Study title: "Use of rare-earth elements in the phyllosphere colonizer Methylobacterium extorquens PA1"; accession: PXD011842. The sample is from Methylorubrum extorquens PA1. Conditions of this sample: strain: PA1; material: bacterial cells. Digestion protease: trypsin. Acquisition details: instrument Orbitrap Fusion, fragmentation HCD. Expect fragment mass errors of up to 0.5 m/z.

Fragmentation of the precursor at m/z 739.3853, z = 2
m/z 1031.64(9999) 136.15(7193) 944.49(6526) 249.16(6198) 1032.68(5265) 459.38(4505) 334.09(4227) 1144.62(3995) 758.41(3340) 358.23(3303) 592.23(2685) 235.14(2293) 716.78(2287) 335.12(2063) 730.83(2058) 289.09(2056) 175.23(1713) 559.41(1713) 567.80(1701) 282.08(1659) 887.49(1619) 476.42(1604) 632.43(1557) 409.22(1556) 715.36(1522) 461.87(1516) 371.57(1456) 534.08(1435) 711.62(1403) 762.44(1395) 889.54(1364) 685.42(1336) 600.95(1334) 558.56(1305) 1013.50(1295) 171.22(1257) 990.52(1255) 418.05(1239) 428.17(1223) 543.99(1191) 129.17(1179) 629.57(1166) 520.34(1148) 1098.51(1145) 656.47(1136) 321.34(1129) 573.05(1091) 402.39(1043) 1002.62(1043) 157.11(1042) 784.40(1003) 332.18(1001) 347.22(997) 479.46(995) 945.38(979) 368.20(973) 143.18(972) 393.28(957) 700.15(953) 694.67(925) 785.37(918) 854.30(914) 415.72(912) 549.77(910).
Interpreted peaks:
mz,ion
175.23,y1
402.39,y3
459.38,y4
558.56,y5
629.57,y6
758.41,y7
887.49,y8
944.49,y9
1031.64,y10
1144.62,y11
573.05,y11++
171.22,b2
334.09,b3
157.11,y1-H2O
1013.50,y10-H2O
143.18,a2
136.15,immonium Y
945.38,y9 M+1
1032.68,y10 M+1
Peptide call: VAYISGEEAVGQVR
ID confidence: firm
Could also be: none found
Modified residues: none
Elemental formula: C64H104N18O22
Theoretical neutral mass: 1476.7573 Da
Intensity explained: 46%
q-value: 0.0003
Protein match: DNA repair protein RadA (radA, A0AAX3WEV8)
Taxon: Methylorubrum extorquens
Stretches of unproven order: V1-A2, Q12-V13